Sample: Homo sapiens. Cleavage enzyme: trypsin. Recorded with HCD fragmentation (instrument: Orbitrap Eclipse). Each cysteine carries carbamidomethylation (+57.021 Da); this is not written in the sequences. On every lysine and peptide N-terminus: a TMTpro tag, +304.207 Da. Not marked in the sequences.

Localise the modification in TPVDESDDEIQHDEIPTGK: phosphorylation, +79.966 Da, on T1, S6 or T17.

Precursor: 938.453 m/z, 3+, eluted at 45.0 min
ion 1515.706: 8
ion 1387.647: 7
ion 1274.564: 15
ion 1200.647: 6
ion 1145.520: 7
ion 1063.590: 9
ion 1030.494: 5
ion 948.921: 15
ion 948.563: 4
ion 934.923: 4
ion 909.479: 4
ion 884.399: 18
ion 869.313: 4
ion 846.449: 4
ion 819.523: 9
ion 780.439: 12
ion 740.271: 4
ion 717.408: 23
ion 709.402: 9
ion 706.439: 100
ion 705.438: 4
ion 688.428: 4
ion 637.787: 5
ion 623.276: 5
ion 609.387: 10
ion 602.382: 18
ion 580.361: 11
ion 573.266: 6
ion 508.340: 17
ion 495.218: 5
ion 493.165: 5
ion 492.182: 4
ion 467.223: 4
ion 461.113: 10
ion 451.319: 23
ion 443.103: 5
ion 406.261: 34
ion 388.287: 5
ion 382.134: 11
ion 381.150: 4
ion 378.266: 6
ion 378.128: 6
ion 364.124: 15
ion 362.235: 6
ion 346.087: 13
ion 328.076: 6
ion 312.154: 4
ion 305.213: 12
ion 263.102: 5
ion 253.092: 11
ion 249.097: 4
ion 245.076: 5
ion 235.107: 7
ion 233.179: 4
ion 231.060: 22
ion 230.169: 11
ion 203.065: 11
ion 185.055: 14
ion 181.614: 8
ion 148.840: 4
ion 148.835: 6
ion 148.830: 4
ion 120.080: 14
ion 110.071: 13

S6, not T1, is consistent with b1+ at 406.261, b3+ at 602.382 and b4+ at 717.408. What is seen for y3+ at 609.387, y4+ at 706.439 and y5+ at 819.523 fits S6 and does not fit T17. The peptide is TPVDES[+79.9663]DDEIQHDEIPTGK; the site is S6.

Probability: 99%
Labelled peaks:
451.319: y1+
508.340: y2+
609.387: y3+
706.439: y4+
819.523: y5+
948.563: y6+
1063.590: y7+
1200.647: y8+
406.261: b1+
602.382: b3+
717.408: b4+
846.449: b5+
688.428: y4-H2O+
1030.494: b7-H3PO4+
1145.520: b8-H3PO4+
1274.564: b9-H3PO4+
1387.647: b10-H3PO4+
1515.706: b11-H3PO4+
884.399: b13-H3PO4++
948.921: b14-H3PO4++
378.266: a1+
203.065: int(DD-CO)
231.060: int(DD)
245.076: int(DE)
253.092: int(HD)
312.154: int(PVD)
364.124: int(HDE-H2O)
381.150: int(QHD)
382.134: int(HDE)
495.218: int(HDEI)
110.071: immonium H
305.213: whole tag